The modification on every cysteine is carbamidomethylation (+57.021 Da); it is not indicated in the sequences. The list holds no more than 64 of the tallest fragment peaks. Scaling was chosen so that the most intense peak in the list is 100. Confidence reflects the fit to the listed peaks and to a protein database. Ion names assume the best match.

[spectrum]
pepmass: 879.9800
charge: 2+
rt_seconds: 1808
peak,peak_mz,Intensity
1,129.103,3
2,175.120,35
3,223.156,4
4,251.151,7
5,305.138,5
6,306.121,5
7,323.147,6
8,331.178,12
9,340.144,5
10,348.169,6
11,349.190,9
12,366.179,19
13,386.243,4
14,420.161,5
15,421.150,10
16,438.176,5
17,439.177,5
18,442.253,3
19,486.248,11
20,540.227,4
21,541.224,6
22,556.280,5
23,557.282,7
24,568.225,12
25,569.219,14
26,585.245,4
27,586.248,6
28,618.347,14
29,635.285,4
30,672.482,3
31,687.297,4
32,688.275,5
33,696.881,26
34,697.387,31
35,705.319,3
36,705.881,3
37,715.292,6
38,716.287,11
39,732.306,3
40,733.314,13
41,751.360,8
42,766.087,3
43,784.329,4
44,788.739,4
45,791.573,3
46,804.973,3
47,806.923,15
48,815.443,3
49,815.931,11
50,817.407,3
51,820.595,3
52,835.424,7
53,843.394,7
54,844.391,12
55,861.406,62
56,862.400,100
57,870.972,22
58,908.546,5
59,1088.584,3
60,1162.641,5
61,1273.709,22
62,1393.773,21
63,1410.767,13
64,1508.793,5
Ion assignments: 129.10 is y1-H2O; 223.16 is a2; 251.15 is b2; 331.18 is y2-H2O; 348.17 is b3-H2O; 349.19 is y2; 366.18 is b3; 486.25 is y3; 696.88 is b12-H2O++; 697.39 is y11++; 705.88 is b12++; 806.92 is b13++; 870.97 is precursor-H2O++; 1088.58 is b9; 1273.71 is b11; 1393.77 is y11; 1410.77 is b12; 1508.79 is y12
Matches:
1. HLDPIRENLGKHW[+15.9949]K (40%)
Measured neutral mass: 1757.945 Da

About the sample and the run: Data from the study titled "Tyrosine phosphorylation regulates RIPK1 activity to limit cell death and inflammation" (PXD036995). The biological material was derived from Homo sapiens. The study asks how tyrosine phosphorylation of RIPK1 regulates TNF-induced cell death and inflammation. For the proteomics part, Flag-tagged human RIPK1 was overexpressed in HEK293T cells and immunoprecipitated to identify associated proteins, including candidate kinases, by LC-MS/MS of excised gel bands. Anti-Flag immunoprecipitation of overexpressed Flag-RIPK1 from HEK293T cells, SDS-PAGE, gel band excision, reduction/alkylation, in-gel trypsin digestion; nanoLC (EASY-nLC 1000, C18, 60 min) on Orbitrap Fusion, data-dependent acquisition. Sample details: strain: HEK293T; material: cells; genotype: overexpression of Flag-tagged human RIPK1; treatment: anti-Flag pull-down of Flag-RIPK1; extract: anti-Flag immunoprecipitate, in-gel tryptic digest. For digestion, trypsin was used. Spectra were acquired by HCD fragmentation; the instrument was Orbitrap Fusion.